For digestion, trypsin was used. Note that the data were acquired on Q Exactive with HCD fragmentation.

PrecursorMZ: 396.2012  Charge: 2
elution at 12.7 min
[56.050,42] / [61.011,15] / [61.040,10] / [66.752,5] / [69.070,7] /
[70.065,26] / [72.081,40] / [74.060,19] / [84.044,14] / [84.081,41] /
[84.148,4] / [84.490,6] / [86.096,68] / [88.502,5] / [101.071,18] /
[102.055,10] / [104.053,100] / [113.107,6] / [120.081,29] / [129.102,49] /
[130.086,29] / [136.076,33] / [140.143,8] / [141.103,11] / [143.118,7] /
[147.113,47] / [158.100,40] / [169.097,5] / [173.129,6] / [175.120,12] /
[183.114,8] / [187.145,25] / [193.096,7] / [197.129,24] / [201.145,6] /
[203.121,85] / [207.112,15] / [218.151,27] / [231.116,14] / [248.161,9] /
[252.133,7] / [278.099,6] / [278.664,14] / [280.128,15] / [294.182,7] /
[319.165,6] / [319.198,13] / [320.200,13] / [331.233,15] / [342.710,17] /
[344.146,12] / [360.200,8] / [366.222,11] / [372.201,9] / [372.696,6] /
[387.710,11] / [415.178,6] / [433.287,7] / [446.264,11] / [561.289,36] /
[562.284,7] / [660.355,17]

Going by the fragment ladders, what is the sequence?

The 2+ precursor at m/z 396.2012 corresponds to a neutral mass of 790.388 Da.

y series from the C-terminal end, starting value H2O + H+ (19.018):
y1 147.113: +128.095 = K
y2 218.151: +71.038 = A
y3 331.233: +113.082 = L/I
y4 446.264: +115.031 = D
y5 561.289: +115.025 = D
y6 660.355: +99.066 = V
Gap from the last y ion to MH+: 131.04 = M

Result: MVDDLAK, 790.389 Da (calculated). The mass differences alone cannot distinguish L from I.

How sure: very high
Identified fragments: 104.053 is Imm-M; 203.121 is a2; 86.096 is Imm-L/I; 129.102 is y1-H2O; 147.113 is y1; 84.081 is Imm-K-NH3; 72.081 is Imm-V; 561.289 is y5; 130.086 is y1-NH3; 218.151 is y2; 660.355 is y6; 331.233 is y3; 231.116 is b2; 344.146 is int. DDL; 446.264 is y4